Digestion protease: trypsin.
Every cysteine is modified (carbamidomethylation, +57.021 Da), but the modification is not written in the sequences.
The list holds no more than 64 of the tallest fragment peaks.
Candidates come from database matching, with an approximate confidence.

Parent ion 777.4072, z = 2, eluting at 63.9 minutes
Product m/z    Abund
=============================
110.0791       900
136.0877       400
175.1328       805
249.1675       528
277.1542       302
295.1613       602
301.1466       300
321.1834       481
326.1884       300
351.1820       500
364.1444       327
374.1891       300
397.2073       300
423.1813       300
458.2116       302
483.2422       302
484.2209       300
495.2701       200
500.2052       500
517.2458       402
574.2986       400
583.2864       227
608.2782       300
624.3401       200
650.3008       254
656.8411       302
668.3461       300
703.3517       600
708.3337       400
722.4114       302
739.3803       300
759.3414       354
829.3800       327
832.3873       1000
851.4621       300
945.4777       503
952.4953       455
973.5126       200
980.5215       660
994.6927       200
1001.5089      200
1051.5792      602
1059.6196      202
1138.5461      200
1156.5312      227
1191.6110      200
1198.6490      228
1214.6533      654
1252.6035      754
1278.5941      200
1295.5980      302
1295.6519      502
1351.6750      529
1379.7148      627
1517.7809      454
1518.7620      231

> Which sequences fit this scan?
{"IQPNRIEEVYHR": "99%"}

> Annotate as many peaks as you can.
458.2116: y3-NH3
574.2986: y4
656.8411: y10 2+
703.3517: y5
832.3873: y6
851.4621: b7
945.4777: y7
980.5215: b8
1295.6519: y10-NH3
1379.7148: b11

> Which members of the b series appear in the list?
b7, b8 and b11.

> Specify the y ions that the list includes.
y4, y5, y6, y7 and y10.

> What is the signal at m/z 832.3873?
Ion: y6. m/z: 832.3873. Corresponds to the last 6 residues (EEVYHR), charge 1+.

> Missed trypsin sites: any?
Cleavage did not occur after R5; the total is 1.